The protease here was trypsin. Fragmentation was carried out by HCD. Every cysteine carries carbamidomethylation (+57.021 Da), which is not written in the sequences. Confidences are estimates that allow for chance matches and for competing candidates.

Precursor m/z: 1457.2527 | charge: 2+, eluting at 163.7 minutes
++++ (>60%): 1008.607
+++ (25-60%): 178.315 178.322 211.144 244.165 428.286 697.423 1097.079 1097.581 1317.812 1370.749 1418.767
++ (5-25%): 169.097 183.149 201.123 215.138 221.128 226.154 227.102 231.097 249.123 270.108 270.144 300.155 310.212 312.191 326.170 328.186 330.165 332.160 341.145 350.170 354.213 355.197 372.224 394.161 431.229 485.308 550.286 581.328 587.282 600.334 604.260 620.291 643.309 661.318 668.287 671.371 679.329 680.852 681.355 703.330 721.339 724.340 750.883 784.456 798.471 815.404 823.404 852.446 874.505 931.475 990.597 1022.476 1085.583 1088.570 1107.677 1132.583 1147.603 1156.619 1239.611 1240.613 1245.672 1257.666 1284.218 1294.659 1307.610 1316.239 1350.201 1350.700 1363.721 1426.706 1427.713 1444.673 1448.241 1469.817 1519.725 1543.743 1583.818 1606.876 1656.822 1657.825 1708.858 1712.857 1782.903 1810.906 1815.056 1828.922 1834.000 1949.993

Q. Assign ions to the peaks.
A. {"244.165": "y2 +PK", "372.224": "y3 +Q", "485.308": "y4 +L", "600.334": "y5 +D", "671.371": "y6 +A", "784.456": "y7 +L", "1085.583": "y10 +TAE", "1156.619": "y11 +A", "1257.666": "y12 +T", "1370.749": "y13 +I", "1469.817": "y14 +V", "1606.876": "y15 +H", "1834.000": "y17 +NL", "1097.079": "y20 2+ +PFD", "1147.603": "y21 2+ +T", "1350.201": "y24 2+ +IYE", "328.186": "b3 +VDI", "620.291": "b5 +YE", "721.339": "b6 +T", "1307.610": "b11", "1444.673": "b12 +H", "1543.743": "b13 +V", "1656.822": "b14 +I", "1828.922": "b16 +TA", "226.154": "y2-H2O", "354.213": "y3-H2O", "355.197": "y3-NH3", "1088.570": "y20-NH3 2+", "703.330": "b6-H2O", "1810.906": "b16-H2O", "1448.241": "precursor-H2O 2+", "300.155": "internal-LAD", "394.161": "internal-YET", "587.282": "internal-PFDNL", "724.340": "internal-PFDNLH", "1097.581": "y20 2+ iso1", "1350.700": "y24 2+ iso1", "1657.825": "b14 iso1"}

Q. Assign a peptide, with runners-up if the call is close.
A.
#1 VDIYETPFDNLHVITATAELADLQPK (99%)

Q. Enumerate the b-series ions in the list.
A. b3, b5, b6, b11, b12, b13, b14 and b16.